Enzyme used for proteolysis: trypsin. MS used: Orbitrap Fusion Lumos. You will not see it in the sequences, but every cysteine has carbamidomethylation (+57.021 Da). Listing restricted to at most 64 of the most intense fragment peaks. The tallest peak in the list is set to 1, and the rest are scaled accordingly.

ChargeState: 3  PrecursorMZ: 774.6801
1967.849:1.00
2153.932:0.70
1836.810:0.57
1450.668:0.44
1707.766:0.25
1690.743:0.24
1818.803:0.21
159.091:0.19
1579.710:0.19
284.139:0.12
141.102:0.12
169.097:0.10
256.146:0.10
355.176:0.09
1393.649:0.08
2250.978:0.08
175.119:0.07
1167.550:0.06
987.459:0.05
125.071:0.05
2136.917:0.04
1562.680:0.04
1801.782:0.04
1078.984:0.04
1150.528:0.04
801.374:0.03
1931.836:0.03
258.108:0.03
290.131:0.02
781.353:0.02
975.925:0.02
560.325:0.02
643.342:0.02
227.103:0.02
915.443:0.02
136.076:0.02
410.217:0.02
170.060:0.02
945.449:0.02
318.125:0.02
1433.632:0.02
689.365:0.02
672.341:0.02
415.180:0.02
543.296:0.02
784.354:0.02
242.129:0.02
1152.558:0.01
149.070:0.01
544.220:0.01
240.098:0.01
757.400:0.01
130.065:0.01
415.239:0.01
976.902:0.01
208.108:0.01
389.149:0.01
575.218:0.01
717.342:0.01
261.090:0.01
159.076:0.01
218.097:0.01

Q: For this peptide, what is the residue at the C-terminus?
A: Residue: arginine (R).

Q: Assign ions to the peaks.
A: 136.076 (imm Y), 141.102 (a2), 159.091 (imm W), 169.097 (b2), 175.119 (y1), 227.103 (internal PE), 240.098 (internal EQ-H2O), 256.146 (internal PW-CO), 258.108 (internal EQ), 261.090 (internal ME), 284.139 (internal PW), 290.131 (internal WM-CO), 318.125 (internal WM), 355.176 (b3), 389.149 (internal MEQ), 415.180 (internal PWM), 544.220 (internal PWME), 672.341 (y5-NH3), 689.365 (y5), 781.353 (y12-H2O^2), 975.925 (y15-NH3^2), 987.459 (y7-NH3), 1150.528 (y8-NH3), 1167.550 (y8), 1393.649 (y10), 1433.632 (y11-NH3), 1450.668 (y11), 1562.680 (y12-NH3), 1579.710 (y12), 1690.743 (y13-NH3), 1707.766 (y13), 1818.803 (y14-H2O), 1836.810 (y14), 1967.849 (y15), 2136.917 (y16-NH3), 2153.932 (y16), 2250.978 (y17)

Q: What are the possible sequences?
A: APWMEQEGPEYWERETQR
Probability: 0.98

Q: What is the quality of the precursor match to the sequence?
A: Error +0.6 ppm vs. calculated m/z 774.6797.

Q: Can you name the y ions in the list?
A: y1, y5, y8, y10, y11, y12, y13, y14, y15, y16 and y17.

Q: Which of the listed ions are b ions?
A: b2 and b3.

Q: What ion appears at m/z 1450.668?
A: The peak at m/z 1450.668 belongs to y11, i.e. the last 11 residues (GPEYWERETQR), charge 1+.